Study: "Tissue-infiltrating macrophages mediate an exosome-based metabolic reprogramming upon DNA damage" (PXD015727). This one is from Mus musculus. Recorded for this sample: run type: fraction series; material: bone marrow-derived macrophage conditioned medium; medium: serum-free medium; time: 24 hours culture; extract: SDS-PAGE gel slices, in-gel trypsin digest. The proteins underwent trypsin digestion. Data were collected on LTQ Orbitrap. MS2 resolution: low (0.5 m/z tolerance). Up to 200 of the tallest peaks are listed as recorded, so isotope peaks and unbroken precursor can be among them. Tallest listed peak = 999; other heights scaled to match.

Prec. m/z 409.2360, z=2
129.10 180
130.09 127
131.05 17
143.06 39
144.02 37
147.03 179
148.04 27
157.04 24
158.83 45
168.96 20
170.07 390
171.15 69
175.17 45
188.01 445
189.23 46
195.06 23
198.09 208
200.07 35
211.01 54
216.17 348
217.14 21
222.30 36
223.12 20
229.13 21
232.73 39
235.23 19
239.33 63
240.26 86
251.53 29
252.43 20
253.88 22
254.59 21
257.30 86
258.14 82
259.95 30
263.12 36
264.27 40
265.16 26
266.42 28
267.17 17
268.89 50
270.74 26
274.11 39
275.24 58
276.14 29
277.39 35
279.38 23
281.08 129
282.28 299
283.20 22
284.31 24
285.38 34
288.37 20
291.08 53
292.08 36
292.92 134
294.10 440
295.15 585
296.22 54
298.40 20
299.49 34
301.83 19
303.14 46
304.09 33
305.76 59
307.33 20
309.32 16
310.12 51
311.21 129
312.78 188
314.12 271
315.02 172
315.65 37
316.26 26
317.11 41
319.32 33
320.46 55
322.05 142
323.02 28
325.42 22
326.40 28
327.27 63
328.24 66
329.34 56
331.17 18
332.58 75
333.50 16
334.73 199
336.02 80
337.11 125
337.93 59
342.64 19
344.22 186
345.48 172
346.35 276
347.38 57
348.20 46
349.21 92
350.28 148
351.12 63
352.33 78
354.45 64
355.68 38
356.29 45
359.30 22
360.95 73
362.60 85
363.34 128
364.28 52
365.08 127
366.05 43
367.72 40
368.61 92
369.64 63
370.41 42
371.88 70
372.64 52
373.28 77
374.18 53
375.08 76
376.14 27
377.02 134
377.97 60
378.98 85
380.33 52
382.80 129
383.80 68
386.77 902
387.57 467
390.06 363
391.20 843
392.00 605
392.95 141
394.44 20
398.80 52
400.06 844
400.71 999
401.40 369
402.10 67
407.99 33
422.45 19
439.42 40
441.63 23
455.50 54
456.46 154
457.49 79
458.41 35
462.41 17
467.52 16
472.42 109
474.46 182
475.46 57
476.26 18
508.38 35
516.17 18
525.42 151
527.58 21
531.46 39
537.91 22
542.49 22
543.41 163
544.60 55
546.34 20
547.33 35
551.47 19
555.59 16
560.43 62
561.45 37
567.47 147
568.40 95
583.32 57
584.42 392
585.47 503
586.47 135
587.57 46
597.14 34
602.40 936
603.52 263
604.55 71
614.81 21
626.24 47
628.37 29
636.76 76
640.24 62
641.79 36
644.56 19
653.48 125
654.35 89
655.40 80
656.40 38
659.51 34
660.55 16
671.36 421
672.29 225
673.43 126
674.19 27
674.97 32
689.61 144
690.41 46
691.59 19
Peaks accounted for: [(147.03, "y1"), (275.24, "y2"), (346.35, "y3"), (474.46, "y4"), (602.40, "y5"), (216.17, "b2"), (344.22, "b3"), (472.42, "b4"), (543.41, "b5"), (671.36, "b6"), (129.10, "y1-H2O"), (198.09, "b2-H2O"), (525.42, "b5-H2O"), (653.48, "b6-H2O"), (188.01, "a2"), (400.71, "precursor-H2O 2+"), (475.46, "y4 iso1"), (544.60, "b5 iso1"), (603.52, "y5 iso1"), (672.29, "b6 iso1")]
Peptide: [Carbamidomethyl]-SAQKAQK (confidence 0.90)
Modifications: carbamidomethylation on the N-terminus
Molecular formula: C33H60N12O12
Monoisotopic mass: 816.4454 Da
Precursor error: +14.8 ppm
Matched intensity: 25%
Bond coverage: 5 of 6
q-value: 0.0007
Stretches of unproven order: S1-A2